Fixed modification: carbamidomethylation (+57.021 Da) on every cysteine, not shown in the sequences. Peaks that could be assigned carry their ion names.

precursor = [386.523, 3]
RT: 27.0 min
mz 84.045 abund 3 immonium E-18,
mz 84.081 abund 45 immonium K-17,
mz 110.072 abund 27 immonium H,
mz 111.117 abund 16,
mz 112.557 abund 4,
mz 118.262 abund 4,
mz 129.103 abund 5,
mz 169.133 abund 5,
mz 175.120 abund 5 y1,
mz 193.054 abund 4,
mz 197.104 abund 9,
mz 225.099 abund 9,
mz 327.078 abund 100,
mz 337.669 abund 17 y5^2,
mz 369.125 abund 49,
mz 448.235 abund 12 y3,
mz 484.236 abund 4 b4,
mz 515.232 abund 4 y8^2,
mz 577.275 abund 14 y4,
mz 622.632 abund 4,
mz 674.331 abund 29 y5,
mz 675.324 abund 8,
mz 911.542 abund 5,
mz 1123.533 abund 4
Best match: KMSHPECIR
Conf.: very strong, 99%
Modified residues: only the fixed ones | Chemical formula: C47H80N16O14S2 | Matched intensity: 42% | Backbone bonds with an ion: 5 of 8 | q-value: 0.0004 | Protein: Inhibitor of carbonic anhydrase (Inhca, Q9DBD0) | Position in protein: 61-69 | Taxon: Mus musculus | Precursor neutral mass: 1156.547 Da

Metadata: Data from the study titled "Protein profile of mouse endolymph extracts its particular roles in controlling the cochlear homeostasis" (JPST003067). Taxonomy: Mus musculus. The study profiles the proteins of mouse cochlear endolymph and perilymph to infer their roles in cochlear homeostasis. Fluid from C57BL/6J mice was analysed by LC-MS/MS. Experimental condition: strain: C57BL/6J. Protein cleavage by trypsin. Acquisition was done on Q Exactive.